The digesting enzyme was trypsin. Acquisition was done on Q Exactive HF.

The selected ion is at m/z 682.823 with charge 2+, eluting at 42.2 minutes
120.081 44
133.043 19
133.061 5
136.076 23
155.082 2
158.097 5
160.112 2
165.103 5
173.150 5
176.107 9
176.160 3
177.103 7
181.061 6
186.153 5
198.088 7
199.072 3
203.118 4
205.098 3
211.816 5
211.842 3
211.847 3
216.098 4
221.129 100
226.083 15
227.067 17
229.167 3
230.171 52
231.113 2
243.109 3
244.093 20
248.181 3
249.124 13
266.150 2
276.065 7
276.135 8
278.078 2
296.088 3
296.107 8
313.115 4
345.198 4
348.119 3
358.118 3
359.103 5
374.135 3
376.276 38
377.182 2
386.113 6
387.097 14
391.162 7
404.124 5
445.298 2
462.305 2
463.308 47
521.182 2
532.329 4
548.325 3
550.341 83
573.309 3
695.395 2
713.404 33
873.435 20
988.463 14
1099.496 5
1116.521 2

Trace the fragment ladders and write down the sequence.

The uncharged mass of the precursor at m/z 682.823 (2+) is 1363.631 Da.

In the y series, reading runs from the C-terminus and begins at water plus a proton (19.018):
y1 376.276: +357.258 = K(+229.16)
y2 463.308: +87.032 = S
y3 550.341: +87.033 = S
y4 713.404: +163.063 = Y
y5 873.435: +160.031 = C(+57.02)
y6 988.463: +115.028 = D
y7 1116.521: +128.058 = Q
Mass difference, last y ion to MH+: 248.12 = a gap that may be F + T (this step gives no order)

The b series goes from the N-terminus, and its starting value is a proton (1.007):
b2 249.124: +248.117 = a gap that may be F + T (this step gives no order)
b3 377.182: +128.058 = Q

Together the steps give (248.117 Da)QDC[Carbamidomethyl]YSSK[TMT6plex], with each open stretch written as its mass.

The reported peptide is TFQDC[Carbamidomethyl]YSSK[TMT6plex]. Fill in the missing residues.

Gap 248.117 -> TF (248.116)
The peptide's calculated mass is 1363.628 Da.

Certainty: almost certain, 99%
Matched peaks: 120.081 is imm. F | 133.043 is imm. C(cam) | 136.076 is imm. Y | 216.098 is internal QD-CO | 221.129 is a2 | 230.171 is tag ion | 231.113 is b2-H2O | 244.093 is internal QD | 249.124 is b2 | 276.065 is internal DC[Carbamidomethyl] | 276.135 is internal FQ | 376.276 is y1 | 377.182 is b3 | 391.162 is internal FQD | 404.124 is internal QDC[Carbamidomethyl] | 445.298 is y2-H2O | 463.308 is y2 | 532.329 is y3-H2O | 550.341 is y3 | 695.395 is y4-H2O | 713.404 is y4 | 873.435 is y5 | 988.463 is y6 | 1099.496 is y7-NH3 | 1116.521 is y7